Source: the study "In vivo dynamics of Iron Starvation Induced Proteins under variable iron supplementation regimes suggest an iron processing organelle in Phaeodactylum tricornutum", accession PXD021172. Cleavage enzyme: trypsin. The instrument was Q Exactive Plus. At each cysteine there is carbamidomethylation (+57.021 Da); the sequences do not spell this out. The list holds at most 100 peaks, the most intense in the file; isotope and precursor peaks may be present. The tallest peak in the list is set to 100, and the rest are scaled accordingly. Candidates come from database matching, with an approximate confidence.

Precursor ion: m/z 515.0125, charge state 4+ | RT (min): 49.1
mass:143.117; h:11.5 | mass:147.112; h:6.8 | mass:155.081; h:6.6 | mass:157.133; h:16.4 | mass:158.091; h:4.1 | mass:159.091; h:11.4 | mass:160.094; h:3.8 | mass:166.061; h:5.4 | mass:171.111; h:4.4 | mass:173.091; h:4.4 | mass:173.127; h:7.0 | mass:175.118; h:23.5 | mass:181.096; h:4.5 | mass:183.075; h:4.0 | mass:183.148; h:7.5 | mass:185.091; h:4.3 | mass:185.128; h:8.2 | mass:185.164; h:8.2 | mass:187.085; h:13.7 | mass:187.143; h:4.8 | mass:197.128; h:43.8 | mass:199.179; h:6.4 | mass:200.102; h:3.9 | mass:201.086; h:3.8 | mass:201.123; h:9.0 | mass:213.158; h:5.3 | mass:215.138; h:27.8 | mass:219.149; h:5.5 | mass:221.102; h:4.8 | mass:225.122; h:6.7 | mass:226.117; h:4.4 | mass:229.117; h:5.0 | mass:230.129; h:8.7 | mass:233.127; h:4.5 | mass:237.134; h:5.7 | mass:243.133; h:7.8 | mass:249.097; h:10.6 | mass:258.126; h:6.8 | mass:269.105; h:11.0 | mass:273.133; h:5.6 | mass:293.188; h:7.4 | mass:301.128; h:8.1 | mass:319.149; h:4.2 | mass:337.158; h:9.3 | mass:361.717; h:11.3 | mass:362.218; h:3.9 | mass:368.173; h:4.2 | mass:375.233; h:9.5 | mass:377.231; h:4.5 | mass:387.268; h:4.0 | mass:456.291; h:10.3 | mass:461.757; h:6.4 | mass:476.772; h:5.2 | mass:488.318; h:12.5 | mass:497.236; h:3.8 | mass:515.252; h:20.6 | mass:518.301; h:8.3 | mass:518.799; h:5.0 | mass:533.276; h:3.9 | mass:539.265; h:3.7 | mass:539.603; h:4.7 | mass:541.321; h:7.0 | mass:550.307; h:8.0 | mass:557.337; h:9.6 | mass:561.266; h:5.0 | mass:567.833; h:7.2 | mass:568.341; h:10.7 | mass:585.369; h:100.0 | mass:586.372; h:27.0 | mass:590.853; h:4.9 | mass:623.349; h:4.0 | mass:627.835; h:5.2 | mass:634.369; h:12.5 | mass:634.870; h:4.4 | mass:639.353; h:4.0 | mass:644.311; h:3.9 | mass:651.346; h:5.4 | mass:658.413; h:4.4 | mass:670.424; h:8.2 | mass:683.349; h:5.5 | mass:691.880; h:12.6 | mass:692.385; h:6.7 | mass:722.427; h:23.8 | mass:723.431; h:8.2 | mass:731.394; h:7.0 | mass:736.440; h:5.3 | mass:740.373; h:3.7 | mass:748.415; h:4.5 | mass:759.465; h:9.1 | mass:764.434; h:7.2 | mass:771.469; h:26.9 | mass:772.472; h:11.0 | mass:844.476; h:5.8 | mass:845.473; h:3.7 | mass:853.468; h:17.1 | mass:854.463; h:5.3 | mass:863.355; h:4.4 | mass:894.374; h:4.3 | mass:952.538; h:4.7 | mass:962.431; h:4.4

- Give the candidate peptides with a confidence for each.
  ELAQHYSEFVMHPISLR
Confidence: firm

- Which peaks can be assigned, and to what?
  175.118 is y1 +R | 375.233 is y3 +SL | 488.318 is y4 +I | 585.369 is y5 +P | 293.188 is y5²⁺ | 722.427 is y6 +H | 361.717 is y6²⁺ | 853.468 is y7 +M | 952.538 is y8 +V | 476.772 is y8²⁺ | 550.307 is y9²⁺ +F | 539.265 is y13³⁺ | 243.133 is b2 +EL | 158.091 is y1-NH3 | 568.341 is y5-NH3 | 225.122 is b2-H2O | 215.138 is a2 | 337.158 is int AQH | 368.173 is int VMH | 362.218 is y6²⁺ 13C | 539.603 is y13³⁺ 13C | 586.372 is y5 13C | 723.431 is y6 13C | 854.463 is y7 13C